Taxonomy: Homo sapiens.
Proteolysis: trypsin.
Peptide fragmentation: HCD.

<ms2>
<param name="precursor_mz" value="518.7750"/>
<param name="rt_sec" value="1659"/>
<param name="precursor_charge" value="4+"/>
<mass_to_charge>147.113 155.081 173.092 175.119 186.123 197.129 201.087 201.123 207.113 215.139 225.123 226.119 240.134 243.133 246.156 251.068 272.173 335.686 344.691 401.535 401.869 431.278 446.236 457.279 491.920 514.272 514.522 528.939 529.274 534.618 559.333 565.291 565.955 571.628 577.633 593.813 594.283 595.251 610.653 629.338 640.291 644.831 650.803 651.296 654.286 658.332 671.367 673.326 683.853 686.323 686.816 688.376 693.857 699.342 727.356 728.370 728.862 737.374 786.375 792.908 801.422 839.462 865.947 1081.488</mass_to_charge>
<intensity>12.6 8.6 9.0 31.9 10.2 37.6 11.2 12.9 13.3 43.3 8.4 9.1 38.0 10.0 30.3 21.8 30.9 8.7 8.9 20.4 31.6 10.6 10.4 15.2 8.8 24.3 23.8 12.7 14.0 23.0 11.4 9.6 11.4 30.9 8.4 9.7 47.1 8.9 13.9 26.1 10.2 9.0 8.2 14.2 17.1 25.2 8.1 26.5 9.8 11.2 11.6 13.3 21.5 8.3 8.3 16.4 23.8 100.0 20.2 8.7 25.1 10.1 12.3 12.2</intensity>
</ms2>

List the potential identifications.
ELVEKSEAVRQDEQQRK
Reliability: 99%

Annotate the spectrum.
147.113	y1
173.092	int(EA-CO)
201.087	int(EA)
215.139	a2
225.123	b2-H2O
243.133	b2
335.686	y5-H2O 2+
344.691	y5 2+
431.278	y3
491.920	y12 3+
514.272	precursor-H2O 4+
514.522	precursor-NH3 4+
534.618	y13 3+
559.333	y4
577.633	y14 3+
593.813	y9 2+
610.653	y15 3+
629.338	y10 2+
683.853	b12-H2O 2+
688.376	y5
693.857	y11 2+
728.370	y12-H2O 2+
728.862	y12-NH3 2+
737.374	y12 2+
786.375	y6-NH3
792.908	y13-NH3 2+
801.422	y13 2+
865.947	y14 2+

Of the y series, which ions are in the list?
y1, y3, y4, y5, y9, y10, y11, y12, y13, y14 and y15.

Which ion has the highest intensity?
Identity of m/z 737.374: y12 2+ - the last 12 residues (SEAVRQDEQQRK), charge 2+.

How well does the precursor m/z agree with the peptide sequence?
The calculated value is m/z 518.7737, and the resulting error is +2.5 ppm.

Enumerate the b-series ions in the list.
b2.